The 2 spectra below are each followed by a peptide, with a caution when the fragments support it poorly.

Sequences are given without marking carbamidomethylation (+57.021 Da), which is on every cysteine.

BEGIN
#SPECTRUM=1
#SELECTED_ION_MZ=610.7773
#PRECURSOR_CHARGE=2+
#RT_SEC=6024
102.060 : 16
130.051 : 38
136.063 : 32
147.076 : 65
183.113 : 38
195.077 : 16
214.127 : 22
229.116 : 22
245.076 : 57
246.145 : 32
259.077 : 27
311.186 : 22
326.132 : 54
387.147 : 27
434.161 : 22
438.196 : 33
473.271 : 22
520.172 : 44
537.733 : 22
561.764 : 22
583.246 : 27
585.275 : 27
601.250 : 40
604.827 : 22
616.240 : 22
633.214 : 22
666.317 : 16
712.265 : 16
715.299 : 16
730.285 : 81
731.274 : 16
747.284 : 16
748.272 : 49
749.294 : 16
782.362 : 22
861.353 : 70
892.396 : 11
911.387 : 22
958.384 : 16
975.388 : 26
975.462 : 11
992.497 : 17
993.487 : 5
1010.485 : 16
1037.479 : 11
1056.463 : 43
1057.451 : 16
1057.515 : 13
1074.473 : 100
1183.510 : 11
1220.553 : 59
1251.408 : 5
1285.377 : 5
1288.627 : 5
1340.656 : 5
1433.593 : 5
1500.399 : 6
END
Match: EVDEQM[+15.9949]INVQ, low, 50%; or EVDEQM[+15.9949]LNVQ, low, 50%
Matched peaks, taking the likeliest candidate: 130.05: y(1)-NH3, 147.08: y(1), 229.12: b(2), 245.08: int(DE), 246.15: y(2), 326.13: b(3)-H2O, 473.27: y(4), 520.17: int(DEQM[+15.9949]), 583.25: b(5)-H2O, 601.25: b(5), 730.29: b(6)-H2O, 748.27: b(6), 861.35: b(7), 958.38: b(8)-NH3, 1056.46: b(9)-H2O, 1057.45: b(9)-NH3, 1074.47: b(9)

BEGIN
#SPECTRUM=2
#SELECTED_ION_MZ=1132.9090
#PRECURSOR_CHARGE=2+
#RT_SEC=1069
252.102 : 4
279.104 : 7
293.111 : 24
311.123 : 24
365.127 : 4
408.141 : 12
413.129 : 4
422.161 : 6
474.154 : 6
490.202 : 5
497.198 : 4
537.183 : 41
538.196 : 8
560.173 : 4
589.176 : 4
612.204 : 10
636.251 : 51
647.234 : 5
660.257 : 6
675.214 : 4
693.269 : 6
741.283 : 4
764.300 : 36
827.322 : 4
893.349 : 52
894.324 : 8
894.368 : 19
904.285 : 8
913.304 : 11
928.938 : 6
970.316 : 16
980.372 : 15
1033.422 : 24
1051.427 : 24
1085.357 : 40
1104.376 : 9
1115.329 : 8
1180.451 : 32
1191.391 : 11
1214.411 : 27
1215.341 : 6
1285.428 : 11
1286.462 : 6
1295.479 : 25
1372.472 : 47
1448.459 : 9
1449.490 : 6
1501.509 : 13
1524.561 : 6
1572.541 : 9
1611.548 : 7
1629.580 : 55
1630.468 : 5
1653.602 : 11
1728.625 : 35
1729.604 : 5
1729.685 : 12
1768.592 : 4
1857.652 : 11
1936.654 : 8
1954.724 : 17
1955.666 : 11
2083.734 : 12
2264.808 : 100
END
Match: DYEEVGAESAEDGGEDDGEEY, moderate, 70%; or DYEEVGAESAEDGGDEDGEEY, very low, 20%
Matched peaks, taking the likeliest candidate: 293.11: y(2)-H2O, 311.12: y(2), 408.14: b(3), 422.16: y(3)-H2O, 537.18: b(4), 612.20: y(5), 636.25: b(5), 693.27: b(6), 764.30: b(7), 893.35: b(8), 913.30: y(8), 970.32: y(9), 980.37: b(9), 1033.42: b(10)-H2O, 1051.43: b(10), 1085.36: y(10), 1180.45: b(11), 1214.41: y(11), 1285.43: y(12), 1295.48: b(12), 1372.47: y(13), 1501.51: y(14), 1572.54: y(15), 1611.55: y(16)-H2O, 1629.58: y(16), 1653.60: b(16), 1728.63: y(17), 1857.65: y(18), 1936.65: b(19)-H2O, 1954.72: b(19), 2083.73: b(20), 2264.81: parent

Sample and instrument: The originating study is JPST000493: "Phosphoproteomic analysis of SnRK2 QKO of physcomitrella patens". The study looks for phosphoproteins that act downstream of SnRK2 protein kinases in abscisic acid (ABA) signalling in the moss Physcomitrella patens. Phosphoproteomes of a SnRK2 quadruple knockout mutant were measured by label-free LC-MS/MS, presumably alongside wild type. Enzyme: trypsin. Instrument | TripleTOF 5600.